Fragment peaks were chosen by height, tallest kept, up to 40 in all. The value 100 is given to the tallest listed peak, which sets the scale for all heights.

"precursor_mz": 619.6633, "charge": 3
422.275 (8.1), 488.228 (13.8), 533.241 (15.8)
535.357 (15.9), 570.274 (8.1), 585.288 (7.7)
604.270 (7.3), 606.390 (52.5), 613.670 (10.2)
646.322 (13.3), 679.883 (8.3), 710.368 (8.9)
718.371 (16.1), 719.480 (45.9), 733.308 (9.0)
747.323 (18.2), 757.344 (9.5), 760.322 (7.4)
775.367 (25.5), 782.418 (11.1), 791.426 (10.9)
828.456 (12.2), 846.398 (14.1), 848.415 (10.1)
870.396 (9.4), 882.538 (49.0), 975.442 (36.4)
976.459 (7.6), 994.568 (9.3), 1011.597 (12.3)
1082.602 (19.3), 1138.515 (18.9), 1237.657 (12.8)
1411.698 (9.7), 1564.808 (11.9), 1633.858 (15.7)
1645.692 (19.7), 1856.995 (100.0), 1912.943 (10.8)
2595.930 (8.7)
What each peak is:
ion	m/z
y3 +FKK	422.275
y4 +I	535.357
y5 +A	606.390
y6 +L	719.480
y7 +Y	882.538
y8 +E	1011.597
y13++	791.426
b4	533.241
b5 +L	646.322
b6 +E	775.367
b7 +A	846.398
b8 +E	975.442
b8++	488.228
b9 +Y	1138.515
b12++ +LAI	718.371
y8-NH3	994.568
y13-NH3	1564.808
y13-H2O++	782.418
b6-H2O	757.344
precursor-H2O+++	613.670
Sequence: M(+15.99)KQELEAEYLAIFKK [0.99]
Molecular formula: C85H137N19O25S | Theoretical neutral mass: 1855.9754 Da | Mass error: -3.9 ppm | Matched intensity: 56% | Bond coverage: 10 of 14 | Precursor neutral mass: 1855.968 Da | Order taken from the database: M1-K2, Q3-E4, F13-K15

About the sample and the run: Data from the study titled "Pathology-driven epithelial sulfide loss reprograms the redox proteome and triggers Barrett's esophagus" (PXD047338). Source organism: Homo sapiens. The sample: material: esophageal biopsy. Proteins were digested with trypsin. Note that the instrument was timsTOF Pro 2.